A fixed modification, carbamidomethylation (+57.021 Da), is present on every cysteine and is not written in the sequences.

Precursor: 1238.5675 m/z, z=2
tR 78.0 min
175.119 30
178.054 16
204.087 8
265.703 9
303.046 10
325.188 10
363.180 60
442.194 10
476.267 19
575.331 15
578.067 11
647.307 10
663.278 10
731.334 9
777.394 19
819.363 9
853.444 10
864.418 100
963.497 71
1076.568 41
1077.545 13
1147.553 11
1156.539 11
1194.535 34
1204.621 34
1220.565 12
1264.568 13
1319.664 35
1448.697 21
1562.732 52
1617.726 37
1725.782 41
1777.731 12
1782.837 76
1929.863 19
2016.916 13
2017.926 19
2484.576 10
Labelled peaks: y1 +R 175.119 | y3 +GM 363.180 | y4 +I 476.267 | y5 +V 575.331 | y7 +SD 777.394 | y8 +S 864.418 | y9 +V 963.497 | y10 +I 1076.568 | y11 +Q 1204.621 | y12 +D 1319.664 | y13 +E 1448.697 | y14 +N 1562.732 | y15 +Y 1725.782 | y16 +G 1782.837 | y17 +F 1929.863 | y18 +S 2016.916 | y22-17^2+ 1194.535 | b5-18 442.194 | y18 isotope 2017.926
Call: AATSESFGYNEDQIVSSDVIGMR (prob. 99%)
Theoretical neutral mass: 2475.1224 Da | Intensity explained: 75% | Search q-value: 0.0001 | Order not fixed by the main ion series: A1-E5, S17-D18, G21-M22

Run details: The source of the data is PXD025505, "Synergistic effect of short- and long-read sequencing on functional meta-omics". Recorded for this sample: organism: human gut metagenome; material: feces; clinical group: healthy; extract: protein fraction from sequential DNA/RNA/protein extraction, in-gel tryptic digest. Peptides were produced with trypsin as the protease. The data come from Q Exactive HF.